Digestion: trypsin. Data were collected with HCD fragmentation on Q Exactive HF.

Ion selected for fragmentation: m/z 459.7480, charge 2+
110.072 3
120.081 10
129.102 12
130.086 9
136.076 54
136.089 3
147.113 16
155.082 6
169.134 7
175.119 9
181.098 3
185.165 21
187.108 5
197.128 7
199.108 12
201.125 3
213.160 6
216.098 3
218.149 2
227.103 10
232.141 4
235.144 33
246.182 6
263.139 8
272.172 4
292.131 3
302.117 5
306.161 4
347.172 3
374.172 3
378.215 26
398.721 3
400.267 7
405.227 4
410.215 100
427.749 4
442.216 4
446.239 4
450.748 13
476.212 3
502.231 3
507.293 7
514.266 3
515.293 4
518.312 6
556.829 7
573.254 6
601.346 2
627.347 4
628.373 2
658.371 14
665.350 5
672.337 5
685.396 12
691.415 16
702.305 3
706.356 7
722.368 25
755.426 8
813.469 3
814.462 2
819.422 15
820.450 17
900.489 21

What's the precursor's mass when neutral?
Evaluating 2 × (m/z − 1.00728) gives 917.481 Da.

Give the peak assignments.
175.119 (y1), 306.161 (y2), 405.227 (y3), 518.312 (y4), 665.350 (y5), 722.368 (y6), 819.422 (y7), 410.215 (y7(2+)), 197.128 (b2), 514.266 (b5), 601.346 (y5-64), 658.371 (y6-64), 755.426 (y7-64), 378.215 (y7-64(2+)), 169.134 (a2), 427.749 (prec-64(2+)), 450.748 (prec-18(2+)), 302.117 (int PGM[Oxidation])

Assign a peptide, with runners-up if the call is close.
VPGM[Oxidation]LVMR (99%)
Further peaks fit a co-eluting peptide: YVVISQGLDKPR, 3+, precursor 458.93. Ions: 263.139 (b2), 272.172 (y2), 400.267 (y3), 515.293 (y4), 628.373 (y5), 685.396 (y6), 900.489 (y8)